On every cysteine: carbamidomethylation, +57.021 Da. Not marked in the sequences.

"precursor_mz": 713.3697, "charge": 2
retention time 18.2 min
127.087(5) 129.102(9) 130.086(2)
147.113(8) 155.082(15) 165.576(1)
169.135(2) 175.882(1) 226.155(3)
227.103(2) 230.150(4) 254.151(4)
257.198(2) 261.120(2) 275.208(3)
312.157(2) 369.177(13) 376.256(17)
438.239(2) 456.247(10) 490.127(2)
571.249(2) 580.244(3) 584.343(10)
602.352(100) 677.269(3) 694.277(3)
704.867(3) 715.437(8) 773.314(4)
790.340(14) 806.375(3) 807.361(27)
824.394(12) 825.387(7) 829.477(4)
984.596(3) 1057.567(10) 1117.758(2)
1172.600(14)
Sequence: GPVDNNNIPETKK (confidence 0.99)
Modifications: none | Formula: C60H100N18O22 | Precursor mass error: -0.8 ppm | Protein match: Amyloid-beta A4 precursor protein-binding family A member 2 (APBA2, Q99767) | Order not fixed by the main ion series: G1-P2, P9-E10
Fragment ions:
  127.09 a2
  129.10 y1-H2O
  130.09 y1-NH3
  147.11 y1
  155.08 b2
  226.16 a3
  227.10 internal PE
  230.15 internal TK
  254.15 b3
  257.20 y2-H2O
  275.21 y2
  312.16 internal PVD
  369.18 b4
  376.26 y3
  456.25 internal PETK
  584.34 y5-H2O
  602.35 y5
  694.28 b7-NH3
  715.44 y6
  806.38 b8-H2O
  807.36 b8-NH3
  824.39 b8
  829.48 y7
  1057.57 y9
  1172.60 y10

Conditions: Taxon: Homo sapiens. The fragments were produced by HCD.